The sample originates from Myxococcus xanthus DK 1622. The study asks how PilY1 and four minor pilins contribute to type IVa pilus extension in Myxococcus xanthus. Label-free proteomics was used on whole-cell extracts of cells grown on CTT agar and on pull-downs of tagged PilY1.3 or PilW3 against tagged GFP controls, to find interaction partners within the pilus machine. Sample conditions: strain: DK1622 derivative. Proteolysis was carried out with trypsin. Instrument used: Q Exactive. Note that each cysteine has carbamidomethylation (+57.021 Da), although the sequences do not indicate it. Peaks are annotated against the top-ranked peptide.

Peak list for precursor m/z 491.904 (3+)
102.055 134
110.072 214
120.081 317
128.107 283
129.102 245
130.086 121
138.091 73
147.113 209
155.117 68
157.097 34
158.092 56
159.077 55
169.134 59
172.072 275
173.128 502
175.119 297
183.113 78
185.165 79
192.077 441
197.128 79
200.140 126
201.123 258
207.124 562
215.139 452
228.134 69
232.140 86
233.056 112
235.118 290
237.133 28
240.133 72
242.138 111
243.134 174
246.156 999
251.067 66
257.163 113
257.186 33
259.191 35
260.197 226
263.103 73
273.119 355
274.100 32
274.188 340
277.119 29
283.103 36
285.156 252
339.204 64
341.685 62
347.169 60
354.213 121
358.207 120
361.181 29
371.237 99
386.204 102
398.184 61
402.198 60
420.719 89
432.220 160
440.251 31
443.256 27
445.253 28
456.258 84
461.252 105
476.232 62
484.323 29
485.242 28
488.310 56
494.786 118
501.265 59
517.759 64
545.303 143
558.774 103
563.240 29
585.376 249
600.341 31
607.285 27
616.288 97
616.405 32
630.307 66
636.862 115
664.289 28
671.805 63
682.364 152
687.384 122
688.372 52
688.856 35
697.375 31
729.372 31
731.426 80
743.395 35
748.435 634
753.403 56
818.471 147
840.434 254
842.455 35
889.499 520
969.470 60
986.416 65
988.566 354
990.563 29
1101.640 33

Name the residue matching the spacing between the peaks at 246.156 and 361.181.
The peaks are 115.025 apart, matching aspartate (D) with residue mass 115.027.

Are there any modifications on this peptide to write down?
Nope.

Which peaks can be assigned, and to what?
ion	m/z
y1 +R	175.119
y2 +A	246.156
y3 +D	361.181
y4 +A	432.220
y5 +I	545.303
y6 +H	682.364
y6++	341.685
y8 +GT	840.434
y8++	420.719
y9 +E	969.470
y9++	485.242
y10++ +F	558.774
y11++ +D	616.288
b2 +LE	243.134
y1-NH3	158.092
y9-H2O++	476.232
y11-H2O++	607.285
y12-H2O++	671.805
a2	215.139
immonium E	102.055
immonium H	110.072
immonium F	120.081

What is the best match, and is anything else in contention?
LEDFEGTHIADAR [firm]
Apparently also in the isolation window: VTGNIVASDKVELK (3+, m/z 491.61): y1 147.113, b2 201.123, y2 260.197, y4 488.310, y5 616.405, y6 731.426, y8 889.499, y9 988.566